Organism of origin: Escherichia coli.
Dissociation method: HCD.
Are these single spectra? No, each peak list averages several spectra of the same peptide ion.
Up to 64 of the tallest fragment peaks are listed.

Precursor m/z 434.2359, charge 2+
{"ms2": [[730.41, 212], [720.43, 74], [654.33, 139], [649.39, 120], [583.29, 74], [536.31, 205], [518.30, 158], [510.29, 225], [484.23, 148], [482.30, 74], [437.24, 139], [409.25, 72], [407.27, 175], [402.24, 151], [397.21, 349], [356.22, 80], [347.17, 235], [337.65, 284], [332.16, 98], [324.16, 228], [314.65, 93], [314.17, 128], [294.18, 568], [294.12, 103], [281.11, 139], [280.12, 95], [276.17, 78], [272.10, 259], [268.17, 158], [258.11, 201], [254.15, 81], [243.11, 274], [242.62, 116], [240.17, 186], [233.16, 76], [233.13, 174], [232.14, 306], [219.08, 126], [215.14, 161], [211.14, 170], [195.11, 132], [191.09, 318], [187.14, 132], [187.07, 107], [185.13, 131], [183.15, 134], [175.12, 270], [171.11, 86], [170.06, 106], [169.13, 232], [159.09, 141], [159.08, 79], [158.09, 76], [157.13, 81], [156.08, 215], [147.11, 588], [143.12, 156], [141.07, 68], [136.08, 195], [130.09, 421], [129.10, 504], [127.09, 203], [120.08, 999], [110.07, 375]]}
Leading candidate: M(+15.99)ALELFK
Confidence: 0.99
Modified residues: oxidation on M1
Formula: C40H66N8O11S
Theoretical neutral mass: 866.4572 Da
Matched intensity: 44%
Source protein: DNA-directed RNA polymerase subunit beta' (rpoC, P0A8T7)
Organism: Escherichia coli
Explained peaks:
147.11	y1
294.18	y2
407.27	y3
536.31	y4
649.39	y5
720.43	y6
219.08	b2
332.16	b3
129.10	y1-H2O
130.09	y1-NH3
276.17	y2-H2O
518.30	y4-H2O
268.17	b3-CH4SO
397.21	b4-CH4SO
510.29	b5-CH4SO
191.09	a2
402.24	prec-CH4SO²⁺
314.17	internal ALE
356.22	internal LEL
120.08	Imm-F